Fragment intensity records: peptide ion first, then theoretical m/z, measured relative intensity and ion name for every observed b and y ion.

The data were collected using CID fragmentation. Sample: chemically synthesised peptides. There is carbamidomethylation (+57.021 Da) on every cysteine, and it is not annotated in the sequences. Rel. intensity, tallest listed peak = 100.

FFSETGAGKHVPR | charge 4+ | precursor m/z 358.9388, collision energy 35
136.589  1 [y2++]
170.105  1 [y4+++]
175.119  1 [y1]
186.124  2 [y3++]
231.810  1 [y6+++]
254.653  5 [y4++]
255.489  1 [y7+++]
272.172  11 [y2]
274.496  8 [y8+++]
295.144  13 [b2]
308.179  19 [y9+++]
318.701  1 [y5++]
347.211  5 [y6++]
351.193  1 [y10+++]
371.240  3 [y3]
380.204  100 [y11+++]
382.176  2 [b3]
382.730  9 [y7++]
387.861  3 [b11+++]
411.241  35 [y8++]
420.212  1 [b12+++]
429.226  50 [y12+++]
461.764  35 [y9++]
508.299  4 [y4]
511.219  3 [b4]
526.286  5 [y10++]
531.754  4 [b10++]
569.802  5 [y11++]
581.288  1 [b11++]
612.266  1 [b5]
636.394  1 [y5]
643.336  1 [y12++]
669.288  1 [b6]
693.415  1 [y6]
740.325  1 [b7]
821.474  1 [y8]
925.441  1 [b9]

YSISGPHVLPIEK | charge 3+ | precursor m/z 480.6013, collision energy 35
147.113  1 [y1]
243.650  1 [y4++]
251.103  22 [b2]
276.155  1 [y2]
349.726  1 [y6++]
364.187  1 [b3]
371.680  1 [b7++]
389.239  1 [y3]
418.255  3 [y7++]
421.214  1 [b8++]
451.219  2 [b4]
466.782  4 [y8++]
486.292  2 [y4]
495.293  15 [y9++]
508.240  1 [b5]
526.282  1 [b10++]
538.809  66 [y10++]
582.824  1 [b11++]
595.351  97 [y11++]
599.376  4 [y5]
605.293  1 [b6]
638.867  100 [y12++]
647.346  1 [b12++]
698.445  2 [y6]
742.352  1 [b7]
835.504  1 [y7]
841.420  1 [b8]
954.504  1 [b9]
989.578  1 [y9]
1076.610  1 [y10]

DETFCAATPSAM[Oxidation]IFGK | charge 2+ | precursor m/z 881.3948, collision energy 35
346.124  1 [b3]
351.203  5 [y3]
464.287  3 [y4]
484.250  1 [y9++]
493.193  1 [b4]
555.287  1 [y11++]
611.322  4 [y5]
635.302  3 [y12++]
653.224  5 [b5]
682.359  1 [y6]
708.836  3 [y13++]
724.261  7 [b6]
759.360  6 [y14++]
769.391  2 [y7]
795.298  14 [b7]
866.444  100 [y8]
896.345  15 [b8]
967.492  46 [y9]
993.398  1 [b9]
1038.529  24 [y10]
1080.430  1 [b10]
1109.566  10 [y11]
1151.467  1 [b11]
1269.597  5 [y12]
1298.503  2 [b12]
1411.587  4 [b13]
1416.665  1 [y13]
1558.655  5 [b14]
1615.677  1 [b15]

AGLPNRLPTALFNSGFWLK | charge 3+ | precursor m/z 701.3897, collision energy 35
242.150  5 [b3]
260.197  6 [y2]
297.176  1 [y4++]
305.177  6 [b6++]
339.203  4 [b4]
361.719  4 [b7++]
369.203  2 [y6++]
410.245  3 [b8++]
426.224  3 [y7++]
446.276  18 [y3]
453.246  2 [b5]
460.769  8 [b9++]
496.288  59 [b10++]
499.758  16 [y8++]
552.830  67 [b11++]
556.300  13 [y9++]
591.819  5 [y10++]
593.345  14 [y4]
609.347  13 [b6]
626.364  92 [b12++]
642.343  3 [y11++]
650.366  35 [y5]
683.385  68 [b13++]
690.869  27 [y12++]
722.431  16 [b7]
726.902  33 [b14++]
737.398  35 [y6]
747.411  9 [y13++]
755.412  12 [b15++]
819.484  8 [b8]
825.462  1 [y14++]
828.946  29 [b16++]
851.441  58 [y7]
882.483  9 [y15++]
920.531  18 [b9]
921.986  56 [b17++]
931.010  100 [y16++]
978.528  47 [b18++]
987.552  4 [y17++]
991.568  15 [b10]
998.509  47 [y8]
1104.652  17 [b11]
1111.594  8 [y9]
1182.631  3 [y10]
1251.721  2 [b12]
1283.678  1 [y11]
1365.764  1 [b13]
1380.731  1 [y12]
1509.817  1 [b15]

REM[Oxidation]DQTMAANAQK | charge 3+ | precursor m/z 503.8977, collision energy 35
147.113  2 [y1]
217.097  1 [b3++]
266.148  2 [y5++]
274.610  1 [b4++]
275.171  4 [y2]
286.151  1 [b2]
301.666  10 [y6++]
338.640  8 [b5++]
346.208  6 [y3]
367.187  26 [y7++]
389.163  46 [b6++]
417.711  19 [y8++]
433.186  3 [b3]
454.684  34 [b7++]
460.251  19 [y4]
481.740  39 [y9++]
490.202  67 [b8++]
525.721  20 [b9++]
531.289  50 [y5]
539.253  1 [y10++]
548.213  5 [b4]
582.742  6 [b10++]
602.326  100 [y6]
612.771  1 [y11++]
618.261  20 [b11++]
676.272  11 [b5]
677.292  4 [y12++]
682.290  46 [b12++]
733.366  23 [y7]
777.320  27 [b6]
834.414  7 [y8]
908.360  7 [b7]
962.472  1 [y9]
979.397  1 [b8]
1050.434  1 [b9]
1077.499  1 [y10]
1164.477  1 [b10]

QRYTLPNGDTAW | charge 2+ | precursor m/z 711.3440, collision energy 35
205.097  5 [y1]
276.134  5 [y2]
285.167  3 [b2]
377.182  3 [y3]
380.211  1 [b6++]
437.233  1 [b7++]
448.230  3 [b3]
465.743  1 [b8++]
492.209  4 [y4]
523.257  5 [b9++]
549.230  12 [y5]
549.278  12 [b4]
573.781  12 [b10++]
609.299  66 [b11++]
647.315  5 [y11++]
662.362  82 [b5]
663.273  21 [y6]
759.415  5 [b6]
760.326  100 [y7]
873.410  18 [y8]
873.458  18 [b7]
930.479  3 [b8]
974.458  5 [y9]
1045.506  9 [b9]
1137.521  4 [y10]
1146.554  8 [b10]
1217.591  14 [b11]
1293.622  1 [y11]

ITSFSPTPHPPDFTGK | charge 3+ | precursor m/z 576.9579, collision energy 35
215.139  8 [b2]
284.142  3 [y5++]
302.171  1 [b3]
305.182  1 [y3]
332.669  1 [y6++]
381.195  1 [y7++]
449.239  2 [b4]
452.250  1 [y4]
484.745  1 [b9++]
498.251  2 [y9++]
533.272  2 [b10++]
536.271  2 [b5]
548.775  3 [y10++]
597.301  11 [y11++]
640.817  15 [y12++]
664.330  1 [y6]
712.846  1 [b13++]
714.351  11 [y13++]
734.372  3 [b7]
757.867  100 [y14++]
761.383  1 [y7]
791.880  1 [b15++]
808.391  14 [y15++]
898.442  1 [y8]
968.484  1 [b9]
995.495  1 [y9]
1065.536  1 [b10]
1280.627  1 [y12]

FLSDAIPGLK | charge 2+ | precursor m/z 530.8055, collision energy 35
260.197  1 [y2]
261.160  31 [b2]
264.181  1 [y5++]
317.218  2 [y3]
348.192  6 [b3]
357.213  1 [y7++]
400.729  2 [y8++]
414.271  28 [y4]
457.271  2 [y9++]
463.219  4 [b4]
527.355  1 [y5]
534.256  1 [b5]
598.392  7 [y6]
647.340  12 [b6]
713.419  9 [y7]
744.393  1 [b7]
800.451  100 [y8]
801.414  32 [b8]
913.535  2 [y9]
914.498  3 [b9]